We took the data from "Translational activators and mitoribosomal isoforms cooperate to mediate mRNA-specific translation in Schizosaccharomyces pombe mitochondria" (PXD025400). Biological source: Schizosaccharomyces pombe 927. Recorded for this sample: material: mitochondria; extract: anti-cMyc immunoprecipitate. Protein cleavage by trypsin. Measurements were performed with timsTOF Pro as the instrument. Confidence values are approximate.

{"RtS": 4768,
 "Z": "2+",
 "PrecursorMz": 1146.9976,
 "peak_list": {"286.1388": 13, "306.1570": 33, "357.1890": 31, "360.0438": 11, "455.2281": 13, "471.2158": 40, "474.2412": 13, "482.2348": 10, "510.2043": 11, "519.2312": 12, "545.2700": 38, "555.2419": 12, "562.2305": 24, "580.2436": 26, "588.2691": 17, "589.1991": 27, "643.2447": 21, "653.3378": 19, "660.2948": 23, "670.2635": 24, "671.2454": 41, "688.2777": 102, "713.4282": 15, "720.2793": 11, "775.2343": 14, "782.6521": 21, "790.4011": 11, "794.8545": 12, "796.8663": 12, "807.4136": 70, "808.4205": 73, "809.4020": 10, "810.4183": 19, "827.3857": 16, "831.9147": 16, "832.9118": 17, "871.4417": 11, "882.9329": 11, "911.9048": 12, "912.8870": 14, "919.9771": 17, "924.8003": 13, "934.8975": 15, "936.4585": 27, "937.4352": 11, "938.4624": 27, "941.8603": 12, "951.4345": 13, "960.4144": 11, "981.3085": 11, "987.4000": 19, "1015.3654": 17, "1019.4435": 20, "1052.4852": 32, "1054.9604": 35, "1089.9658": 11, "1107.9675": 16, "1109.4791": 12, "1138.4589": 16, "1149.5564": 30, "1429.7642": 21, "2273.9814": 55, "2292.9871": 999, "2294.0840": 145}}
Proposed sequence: NAAVDGC[Carbamidomethyl]PDDNLDEPGSLFMR (fairly high, 90%)
Mods: carbamidomethylation on C7; Monoisotopic mass: 2291.9787 Da; Precursor mass error: +0.9 ppm; Intensity explained: 19%; Bonds covered: 8 of 20; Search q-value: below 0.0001; Source protein: Endopolyphosphatase (ppn1, Q9C1W8); Protein positions: 240-260; Organism: Schizosaccharomyces pombe; Measured neutral mass: 2291.981 Da; Order taken from the database: A2-D5, G6-C7, P8-D10, N11-D13, P15-G16, S17-F19, M20-R21
Fragment matches: 688.2777 b7, 808.4205 y7 M+1, 807.4136 y7, 671.2454 b7-NH3, 471.2158 b5, 306.1570 y2, 936.4585 y8, 670.2635 b7-H2O, 653.3378 y5, 1015.3654 b10, 1138.4589 p-NH3(2+), 794.8545 y14-NH3(2+), 1089.9658 y20(2+)